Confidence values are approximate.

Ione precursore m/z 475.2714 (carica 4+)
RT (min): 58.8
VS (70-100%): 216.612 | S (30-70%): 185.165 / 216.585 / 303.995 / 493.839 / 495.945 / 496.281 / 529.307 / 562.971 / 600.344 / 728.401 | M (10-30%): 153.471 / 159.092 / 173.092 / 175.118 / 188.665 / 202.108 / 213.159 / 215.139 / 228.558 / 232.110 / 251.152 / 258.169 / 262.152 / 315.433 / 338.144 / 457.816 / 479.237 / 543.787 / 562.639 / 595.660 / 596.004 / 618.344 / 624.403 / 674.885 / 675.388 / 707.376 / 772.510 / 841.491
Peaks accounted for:
175.12 y1
185.17 a2
213.16 b2
338.14 int AEH
495.95 y14^3
496.28 y14^3 iso1
529.31 y5
562.64 y16^3
562.97 y16^3 iso1
595.66 y17^3
600.34 y6
618.34 y12^2
674.89 y13^2
675.39 y13^2 iso1
728.40 y7
841.49 y8
Peptide: LVAEHLTGVHLQAPVSAR (near certain, 99%)
Calculated monoisotopic mass: 1897.0534 Da
Intensity explained: 48%
Backbone bonds with an ion: 10 of 17
Protein: Pyruvate dehydrogenase [acetyl-transferring]-phosphatase 2, mitochondrial isoform X1 (pdp2, A0AC58HUK6)
Taxon: Danio rerio
Observed mass: 1897.056 Da
Residues whose order the peaks leave open: A3-E4, T7-H10, P14-A17

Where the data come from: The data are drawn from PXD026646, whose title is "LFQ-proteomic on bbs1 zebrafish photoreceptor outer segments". The sample was taken from Danio rerio. Study of the role of Bbs1/BBSome in zebrafish photoreceptor outer segment protein composition. Outer segments were mechanically isolated and sucrose-gradient enriched from adult (5 month) zygotic bbs1 mutants and wild-type sibling controls (4 pooled samples each) and analysed by label-free quantitative proteomics. Sample conditions: material: photoreceptor outer segments (retina); genotype: bbs1 knockout; time: adult, 5 months; extract: sucrose gradient enriched outer segments. Digest: trypsin. Fragmentation was carried out by HCD, with Q Exactive HF as the instrument.